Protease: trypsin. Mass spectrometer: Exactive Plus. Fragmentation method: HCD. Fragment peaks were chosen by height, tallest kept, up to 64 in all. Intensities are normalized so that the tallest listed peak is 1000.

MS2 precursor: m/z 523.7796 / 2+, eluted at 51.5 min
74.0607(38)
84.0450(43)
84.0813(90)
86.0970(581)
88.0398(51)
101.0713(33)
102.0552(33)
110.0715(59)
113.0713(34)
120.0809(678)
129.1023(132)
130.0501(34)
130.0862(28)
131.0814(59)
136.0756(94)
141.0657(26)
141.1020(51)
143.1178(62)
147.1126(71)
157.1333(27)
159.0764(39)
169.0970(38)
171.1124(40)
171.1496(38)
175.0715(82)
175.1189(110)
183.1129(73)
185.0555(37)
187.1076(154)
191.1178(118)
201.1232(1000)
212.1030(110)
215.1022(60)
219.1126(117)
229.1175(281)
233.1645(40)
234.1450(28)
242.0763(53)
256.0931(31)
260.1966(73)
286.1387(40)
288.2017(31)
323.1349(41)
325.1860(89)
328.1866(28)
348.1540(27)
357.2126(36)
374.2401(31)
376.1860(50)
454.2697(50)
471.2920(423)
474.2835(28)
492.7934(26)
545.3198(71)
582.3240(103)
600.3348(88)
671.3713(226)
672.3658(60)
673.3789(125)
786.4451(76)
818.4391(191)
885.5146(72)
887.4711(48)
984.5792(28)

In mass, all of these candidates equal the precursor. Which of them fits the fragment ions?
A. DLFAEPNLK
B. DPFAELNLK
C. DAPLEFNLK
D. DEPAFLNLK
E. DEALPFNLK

The peptide is DLFAEPNLK (A).

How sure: very high, 99%
Interpreted peaks: 84.0450 [immonium E-H2O] | 84.0813 [immonium K-NH3] | 86.0970 [immonium L/I] | 88.0398 [a1] | 102.0552 [immonium E] | 120.0809 [immonium F] | 129.1023 [y1-H2O] | 130.0862 [y1-NH3] | 147.1126 [y1] | 191.1178 [int. FA-CO] | 201.1232 [a2] | 212.1030 [int. PN] | 219.1126 [int. FA] | 229.1175 [b2] | 260.1966 [y2] | 325.1860 [int. PNL] | 348.1540 [int. FAE] | 357.2126 [y3-NH3] | 374.2401 [y3] | 376.1860 [b3] | 454.2697 [y4-NH3] | 471.2920 [y4] | 582.3240 [y5-H2O] | 600.3348 [y5] | 671.3713 [y6] | 818.4391 [y7]